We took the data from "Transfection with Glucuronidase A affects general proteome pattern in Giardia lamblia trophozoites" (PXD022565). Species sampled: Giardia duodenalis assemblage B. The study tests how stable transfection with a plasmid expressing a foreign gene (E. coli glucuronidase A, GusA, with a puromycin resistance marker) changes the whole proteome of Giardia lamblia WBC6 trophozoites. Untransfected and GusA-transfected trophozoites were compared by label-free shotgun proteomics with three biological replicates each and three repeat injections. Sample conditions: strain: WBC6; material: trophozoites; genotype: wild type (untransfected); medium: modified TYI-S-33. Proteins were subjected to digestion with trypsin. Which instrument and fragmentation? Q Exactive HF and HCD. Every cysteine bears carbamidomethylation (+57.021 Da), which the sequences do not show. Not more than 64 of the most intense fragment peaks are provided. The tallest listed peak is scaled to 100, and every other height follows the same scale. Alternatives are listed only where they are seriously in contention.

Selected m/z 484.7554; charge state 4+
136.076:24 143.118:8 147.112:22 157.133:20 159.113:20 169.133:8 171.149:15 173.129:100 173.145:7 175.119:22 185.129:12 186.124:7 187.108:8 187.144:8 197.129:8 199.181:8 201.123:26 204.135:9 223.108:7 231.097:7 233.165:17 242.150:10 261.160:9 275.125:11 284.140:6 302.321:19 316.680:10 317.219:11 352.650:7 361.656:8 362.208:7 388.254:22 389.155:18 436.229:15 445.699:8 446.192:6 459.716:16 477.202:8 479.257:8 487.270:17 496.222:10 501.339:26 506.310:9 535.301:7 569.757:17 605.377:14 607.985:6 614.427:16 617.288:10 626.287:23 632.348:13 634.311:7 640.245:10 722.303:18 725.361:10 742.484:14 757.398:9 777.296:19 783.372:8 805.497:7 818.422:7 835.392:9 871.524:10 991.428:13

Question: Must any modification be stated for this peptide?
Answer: Modifications to report: none.

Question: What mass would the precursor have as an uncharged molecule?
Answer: The expression (m/z − 1.00728) × 4 evaluates to 1934.992 Da.

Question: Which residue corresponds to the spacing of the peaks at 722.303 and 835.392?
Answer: Measured gap 113.089 versus residue mass 113.084: a match to leucine or isoleucine (L/I).

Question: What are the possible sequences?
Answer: HHMASTGLTEEGALLAGIK
P(correct): 0.98

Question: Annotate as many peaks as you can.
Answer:
501.339	y5
388.254	y4
147.112	y1
159.113	y3^2
722.303	b7
459.716	b9-H2O^2
614.427	y6
742.484	y8
275.125	b2
317.219	y3
871.524	y9
242.150	int GAL
835.392	b8
361.656	b7^2
477.202	b4
352.650	b7-H2O^2

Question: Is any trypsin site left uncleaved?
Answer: None.

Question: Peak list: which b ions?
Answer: b2, b4, b7 and b8.

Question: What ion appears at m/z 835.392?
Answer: m/z: 835.392 | Ion: b8 | Description: the first 8 residues (HHMASTGL), charge 1+